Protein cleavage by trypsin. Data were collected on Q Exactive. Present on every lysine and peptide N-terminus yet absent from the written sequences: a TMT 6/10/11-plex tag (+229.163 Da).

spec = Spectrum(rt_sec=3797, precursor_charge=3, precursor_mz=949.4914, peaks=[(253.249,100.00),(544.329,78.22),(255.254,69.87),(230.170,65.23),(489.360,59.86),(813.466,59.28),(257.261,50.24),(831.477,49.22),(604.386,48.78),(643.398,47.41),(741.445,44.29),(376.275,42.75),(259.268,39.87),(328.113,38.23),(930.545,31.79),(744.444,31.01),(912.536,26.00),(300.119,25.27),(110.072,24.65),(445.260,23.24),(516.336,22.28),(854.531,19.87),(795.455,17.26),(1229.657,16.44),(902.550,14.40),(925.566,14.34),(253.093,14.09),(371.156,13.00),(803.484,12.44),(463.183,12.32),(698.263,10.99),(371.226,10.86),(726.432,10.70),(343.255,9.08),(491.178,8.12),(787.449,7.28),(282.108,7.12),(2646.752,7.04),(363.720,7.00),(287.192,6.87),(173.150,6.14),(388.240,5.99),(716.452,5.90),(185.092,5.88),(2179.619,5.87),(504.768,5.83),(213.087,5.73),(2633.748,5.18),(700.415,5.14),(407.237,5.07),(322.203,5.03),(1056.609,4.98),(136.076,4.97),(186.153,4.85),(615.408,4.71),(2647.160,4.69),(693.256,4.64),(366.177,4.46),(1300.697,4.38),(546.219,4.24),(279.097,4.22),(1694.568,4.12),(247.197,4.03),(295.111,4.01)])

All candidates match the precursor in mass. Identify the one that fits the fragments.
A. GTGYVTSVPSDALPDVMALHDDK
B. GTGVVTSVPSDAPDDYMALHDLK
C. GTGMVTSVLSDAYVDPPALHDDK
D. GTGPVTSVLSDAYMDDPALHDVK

Final answer: B, GTGVVTSVPSDAPDDYMALHDLK.

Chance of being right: 99%
Matched peaks:
110.072 imm H
136.076 imm Y
185.092 PS internal
213.087 PD internal
230.170 cleaved tag
253.093 HD internal
279.097 DY internal
282.108 PSD-H2O internal
287.192 b1
295.111 YM internal
300.119 PSD internal
328.113 PDD internal
366.177 LHD internal
371.156 PSDA internal
371.226 y4++
376.275 y1
388.240 b2
445.260 b3
489.360 y2
491.178 PDDY internal
516.336 a4
544.329 b4
604.386 y3
643.398 b5
693.256 PDDYMA internal
716.452 a6
726.432 b6-H2O
741.445 y4
744.444 b6
803.484 a7
813.466 b7-H2O
831.477 b7
854.531 y5
902.550 a8
912.536 b8-H2O
925.566 y6
930.545 b8
1056.609 y7
1229.657 b11
1300.697 b12